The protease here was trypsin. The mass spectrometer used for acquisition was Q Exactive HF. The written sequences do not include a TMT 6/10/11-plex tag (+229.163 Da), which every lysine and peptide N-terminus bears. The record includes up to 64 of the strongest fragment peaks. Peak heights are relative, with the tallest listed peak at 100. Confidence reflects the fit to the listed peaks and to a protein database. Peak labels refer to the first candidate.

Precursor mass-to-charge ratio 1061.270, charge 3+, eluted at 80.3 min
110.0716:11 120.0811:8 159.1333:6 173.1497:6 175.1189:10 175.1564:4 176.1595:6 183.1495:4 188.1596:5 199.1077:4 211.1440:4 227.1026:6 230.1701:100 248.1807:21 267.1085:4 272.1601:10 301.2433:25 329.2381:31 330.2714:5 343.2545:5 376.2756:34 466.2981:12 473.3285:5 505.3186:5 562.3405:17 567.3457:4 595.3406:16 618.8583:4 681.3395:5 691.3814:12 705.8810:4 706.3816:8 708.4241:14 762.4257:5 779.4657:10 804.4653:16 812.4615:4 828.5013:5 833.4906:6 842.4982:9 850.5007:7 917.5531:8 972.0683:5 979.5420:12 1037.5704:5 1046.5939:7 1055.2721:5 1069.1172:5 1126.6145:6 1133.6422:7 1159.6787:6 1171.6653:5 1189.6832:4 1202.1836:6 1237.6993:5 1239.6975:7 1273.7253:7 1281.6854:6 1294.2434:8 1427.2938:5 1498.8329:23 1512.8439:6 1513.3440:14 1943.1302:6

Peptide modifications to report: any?
No, none to report.

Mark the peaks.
{"y1+": 376.2756, "y2+": 505.3186, "y3+": 562.3405, "y4+": 691.3814, "y5+": 804.4653, "y6+": 917.5531, "y7+": 1046.5939, "y8+": 1159.6787, "y9+": 1273.7253, "y11+": 1498.8329, "y13+": 1943.1302, "y13++": 972.0683, "y17++": 1202.1836, "y18++": 1237.6993, "y19++": 1294.2434, "y21++": 1427.2938, "b1+": 329.2381, "b2+": 466.2981, "b3+": 595.3406, "b4+": 708.4241, "b5+": 779.4657, "b6+": 850.5007, "b7+": 979.5420, "b8+": 1126.6145, "b9+": 1239.6975, "b11++": 842.4982, "b17++": 1189.6832, "b11-H2O++": 833.4906, "a1+": 301.2433, "a3+": 567.3457, "precursor-H2O+++": 1055.2721, "internal HE": 267.1085, "immonium H": 110.0716, "immonium F": 120.0811, "intact tag": 230.1701}

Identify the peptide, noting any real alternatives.
VHELAAEFISKPQNLEILEGEK [0.99]

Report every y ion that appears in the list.
y1, y2, y3, y4, y5, y6, y7, y8, y9, y11, y13, y17, y18, y19 and y21.

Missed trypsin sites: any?
No.

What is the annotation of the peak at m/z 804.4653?
The peak at m/z 804.4653 belongs to y5+, i.e. the last 5 residues (LEGEK), charge 1+.